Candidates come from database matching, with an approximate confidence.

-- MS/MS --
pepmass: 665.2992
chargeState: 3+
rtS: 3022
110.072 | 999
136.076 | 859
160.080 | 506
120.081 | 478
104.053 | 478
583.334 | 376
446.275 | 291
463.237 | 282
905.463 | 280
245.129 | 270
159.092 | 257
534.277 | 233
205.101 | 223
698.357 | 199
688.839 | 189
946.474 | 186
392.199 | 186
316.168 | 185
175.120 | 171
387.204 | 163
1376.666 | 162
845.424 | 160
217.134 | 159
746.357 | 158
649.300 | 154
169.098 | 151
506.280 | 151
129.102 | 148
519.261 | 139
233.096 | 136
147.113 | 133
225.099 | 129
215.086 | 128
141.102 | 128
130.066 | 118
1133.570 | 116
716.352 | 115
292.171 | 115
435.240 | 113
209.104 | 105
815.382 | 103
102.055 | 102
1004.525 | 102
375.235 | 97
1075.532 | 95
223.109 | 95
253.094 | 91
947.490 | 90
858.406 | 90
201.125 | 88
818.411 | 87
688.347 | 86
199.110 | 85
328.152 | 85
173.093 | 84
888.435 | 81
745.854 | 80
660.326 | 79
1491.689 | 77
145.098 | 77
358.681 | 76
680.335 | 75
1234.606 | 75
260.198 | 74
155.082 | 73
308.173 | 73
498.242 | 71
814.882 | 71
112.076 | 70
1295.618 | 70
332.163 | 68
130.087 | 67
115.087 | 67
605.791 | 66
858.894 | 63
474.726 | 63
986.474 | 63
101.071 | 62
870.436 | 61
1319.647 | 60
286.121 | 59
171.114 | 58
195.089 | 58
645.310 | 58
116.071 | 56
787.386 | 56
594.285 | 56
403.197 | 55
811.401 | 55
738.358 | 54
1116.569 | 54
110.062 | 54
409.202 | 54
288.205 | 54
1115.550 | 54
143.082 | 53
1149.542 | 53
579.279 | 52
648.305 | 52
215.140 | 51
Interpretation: YSNNGYFYDHDATWLK
Assignment confidence: probable
Could also be: -
PTMs: none
Formula: C93H120N22O28
Precursor error: +5.8 ppm
Intensity explained: 29%
From protein: MICOS complex subunit MIC12 (MIC12, P38341)
Location: 29-44
Organism: Saccharomyces cerevisiae
Matched peaks: 147.113 y1 | 260.198 y2 | 446.275 y3 | 870.436 y7 | 1295.618 y10 | 648.305 y10 2+ | 815.382 y13 2+ | 129.102 y1-H2O | 130.087 y1-NH3 | 716.352 y6-NH3 | 358.681 y6-NH3 2+ | 233.096 b2-H2O | 223.109 a2 | 110.072 imm. H | 120.081 imm. F | 136.076 imm. Y | 159.092 imm. W

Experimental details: The sample analysed here came from Saccharomyces cerevisiae. Sample conditions: material: mitochondria; genotype: wild type; method: Orbitrap Exploris 480, DDA positive mode. The proteins underwent trypsin digestion. Fragmentation: HCD.